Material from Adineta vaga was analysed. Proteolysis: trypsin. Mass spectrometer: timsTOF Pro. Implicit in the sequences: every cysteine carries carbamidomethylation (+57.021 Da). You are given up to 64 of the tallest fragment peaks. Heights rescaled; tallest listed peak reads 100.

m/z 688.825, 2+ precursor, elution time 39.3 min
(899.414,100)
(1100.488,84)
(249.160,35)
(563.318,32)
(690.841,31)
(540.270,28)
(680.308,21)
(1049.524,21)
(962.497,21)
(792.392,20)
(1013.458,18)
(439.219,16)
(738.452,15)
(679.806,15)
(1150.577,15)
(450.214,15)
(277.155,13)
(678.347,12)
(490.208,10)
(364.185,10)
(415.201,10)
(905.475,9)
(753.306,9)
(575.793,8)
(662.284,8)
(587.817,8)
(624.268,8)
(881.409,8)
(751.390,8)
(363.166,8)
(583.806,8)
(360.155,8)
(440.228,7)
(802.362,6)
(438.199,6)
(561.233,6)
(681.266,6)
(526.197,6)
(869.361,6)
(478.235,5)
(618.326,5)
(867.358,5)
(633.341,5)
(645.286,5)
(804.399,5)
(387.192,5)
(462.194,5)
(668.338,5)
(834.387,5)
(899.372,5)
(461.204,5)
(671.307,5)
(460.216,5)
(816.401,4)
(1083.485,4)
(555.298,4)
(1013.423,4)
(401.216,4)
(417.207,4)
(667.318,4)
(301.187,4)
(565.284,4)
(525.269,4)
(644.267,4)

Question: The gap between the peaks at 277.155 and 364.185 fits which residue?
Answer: A residue mass of 87.032, that of serine (S), matches the observed gap of 87.030.

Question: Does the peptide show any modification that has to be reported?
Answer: No reportable modification.

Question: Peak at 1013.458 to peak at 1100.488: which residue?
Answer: The distance between the peaks is 87.030, which fits the residue mass of serine (S), 87.032.

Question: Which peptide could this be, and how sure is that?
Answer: YISNPDFTYEK, probability 0.99

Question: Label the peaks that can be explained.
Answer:
mz,ion
249.16,a2+
277.16,b2+
360.16,internal PDF
364.19,b3+
439.22,y3+
450.21,y7++
460.22,b4-H2O+
461.20,b4-NH3+
478.24,b4+
540.27,y4+
624.27,internal PDFTY
680.31,precursor-NH3++
753.31,internal PDFTYE
802.36,y6+
881.41,y7-H2O+
899.41,y7+
1013.46,y8+
1083.49,b9-H2O+
1100.49,y9+

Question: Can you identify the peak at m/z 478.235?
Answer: m/z 478.235 is identified as b4+, representing the first 4 residues (YISN), charge 1+.

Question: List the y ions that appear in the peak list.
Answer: y3, y4, y6, y7, y8 and y9.